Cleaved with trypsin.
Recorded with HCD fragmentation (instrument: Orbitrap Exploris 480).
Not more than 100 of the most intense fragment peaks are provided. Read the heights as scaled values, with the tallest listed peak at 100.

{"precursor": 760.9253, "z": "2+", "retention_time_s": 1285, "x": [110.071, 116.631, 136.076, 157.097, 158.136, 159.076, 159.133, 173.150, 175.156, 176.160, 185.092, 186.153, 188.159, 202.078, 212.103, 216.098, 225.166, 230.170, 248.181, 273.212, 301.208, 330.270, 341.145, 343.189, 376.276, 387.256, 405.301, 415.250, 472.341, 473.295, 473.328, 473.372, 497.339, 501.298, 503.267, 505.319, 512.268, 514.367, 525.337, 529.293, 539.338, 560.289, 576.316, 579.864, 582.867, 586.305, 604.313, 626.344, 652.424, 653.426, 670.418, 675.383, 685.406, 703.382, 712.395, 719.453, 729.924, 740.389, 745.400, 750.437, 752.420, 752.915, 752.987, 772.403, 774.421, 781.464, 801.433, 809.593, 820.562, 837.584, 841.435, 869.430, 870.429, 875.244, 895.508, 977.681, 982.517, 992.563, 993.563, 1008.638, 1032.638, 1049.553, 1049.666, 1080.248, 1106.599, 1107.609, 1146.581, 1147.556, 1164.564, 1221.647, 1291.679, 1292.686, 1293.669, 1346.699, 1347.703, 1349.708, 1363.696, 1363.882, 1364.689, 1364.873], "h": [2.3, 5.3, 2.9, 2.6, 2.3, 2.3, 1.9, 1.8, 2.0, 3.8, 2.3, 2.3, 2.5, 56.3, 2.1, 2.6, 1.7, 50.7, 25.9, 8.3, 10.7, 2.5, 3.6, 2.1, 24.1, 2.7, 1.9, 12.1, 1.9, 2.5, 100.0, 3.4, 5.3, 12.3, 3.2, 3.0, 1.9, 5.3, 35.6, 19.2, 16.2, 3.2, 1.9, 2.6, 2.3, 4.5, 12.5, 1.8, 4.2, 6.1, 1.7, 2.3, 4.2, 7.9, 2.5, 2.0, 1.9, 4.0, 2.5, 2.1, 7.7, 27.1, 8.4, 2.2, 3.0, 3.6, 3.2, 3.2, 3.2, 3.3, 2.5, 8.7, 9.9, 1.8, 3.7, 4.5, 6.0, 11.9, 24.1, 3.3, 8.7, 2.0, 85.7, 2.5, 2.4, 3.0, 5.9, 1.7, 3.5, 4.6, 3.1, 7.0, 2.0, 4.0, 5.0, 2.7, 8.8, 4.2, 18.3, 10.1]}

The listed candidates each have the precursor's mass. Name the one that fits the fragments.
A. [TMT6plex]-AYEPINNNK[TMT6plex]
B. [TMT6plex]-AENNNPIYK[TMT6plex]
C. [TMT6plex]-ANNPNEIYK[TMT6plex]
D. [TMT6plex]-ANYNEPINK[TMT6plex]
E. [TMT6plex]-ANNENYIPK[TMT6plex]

(C)
The number of matched b and y ions is 3 for A, 6 for B, 14 for C, 4 for D and 7 for E.

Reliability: confident
Peak annotations: 136.076 [immonium Y], 230.170 [whole tag], 273.212 [a1], 301.208 [b1], 376.276 [y1], 387.256 [a2], 415.250 [b2], 501.298 [a3], 512.268 [b3-NH3], 529.293 [b3], 539.338 [y2], 626.344 [b4], 652.424 [y3], 712.395 [a5], 740.389 [b5], 752.420 [parent-NH3 2+], 781.464 [y4], 841.435 [a6], 869.430 [b6], 895.508 [y5], 982.517 [b7], 992.563 [y6], 1106.599 [y7], 1107.609 [y7 isotope]